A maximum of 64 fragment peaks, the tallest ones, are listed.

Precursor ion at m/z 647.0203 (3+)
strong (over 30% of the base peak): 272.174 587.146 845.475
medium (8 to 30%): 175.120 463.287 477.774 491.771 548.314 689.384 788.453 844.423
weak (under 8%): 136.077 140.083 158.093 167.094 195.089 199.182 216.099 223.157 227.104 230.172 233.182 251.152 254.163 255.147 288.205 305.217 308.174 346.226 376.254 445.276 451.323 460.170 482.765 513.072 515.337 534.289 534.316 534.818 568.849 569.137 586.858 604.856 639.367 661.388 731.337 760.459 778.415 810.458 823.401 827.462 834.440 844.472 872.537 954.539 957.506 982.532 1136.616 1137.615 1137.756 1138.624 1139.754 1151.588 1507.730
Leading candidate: [TMTpro]-ASPEVGHLLSQEDPR
How sure: strong
Competing matches: none
Mods: a TMTpro tag on the N-terminus
Molecular formula: C77[13C]7H136N22[15N]2O28
Monoisotopic mass: 1938.0131 Da
Protein's organism: Mus musculus
Precursor neutral mass: 1938.039 Da
Assignments:
| m/z | ion |
|---|---|
| 175.120 | y(1) +R |
| 272.174 | y(2) +P |
| 731.337 | y(6) |
| 844.423 | y(7) +L |
| 957.506 | y(8) +L |
| 1151.588 | y(10) +GH |
| 376.254 | b(1) +[TMTpro]-A |
| 463.287 | b(2) +S |
| 689.384 | b(4) +PE |
| 788.453 | b(5) +V |
| 845.475 | b(6) +G |
| 982.532 | b(7) +H |
| 491.771 | b(7)^2+ |
| 548.314 | b(8)^2+ +L |
| 604.856 | b(9)^2+ +L |
| 834.440 | b(13)^2+ |
| 158.093 | y(1)-NH3 |
| 254.163 | y(2)-H2O |
| 255.147 | y(2)-NH3 |
| 445.276 | b(2)-H2O |
| 827.462 | b(6)-H2O |
| 482.765 | b(7)-H2O^2+ |
| 639.367 | b(10)-H2O^2+ |
| 661.388 | a(4) |
| 760.459 | a(5) |
| 954.539 | a(7) |
| 167.094 | internal GH-CO |
| 195.089 | internal GH |
| 216.099 | internal SQ |
| 223.157 | internal HL-CO |
| 227.104 | internal PE |
| 251.152 | internal HL |
| 308.174 | internal GHL |
| 460.170 | internal SQED |
| 305.217 | cleaved tag |

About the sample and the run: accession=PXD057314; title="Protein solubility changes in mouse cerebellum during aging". Source species: Mus musculus. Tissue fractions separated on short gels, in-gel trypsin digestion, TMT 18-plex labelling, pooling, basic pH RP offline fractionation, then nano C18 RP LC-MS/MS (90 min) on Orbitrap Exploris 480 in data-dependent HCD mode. Protein digestion was performed with trypsin. The peptide ions were fragmented by HCD; the mass spectrometer was Orbitrap Exploris 480.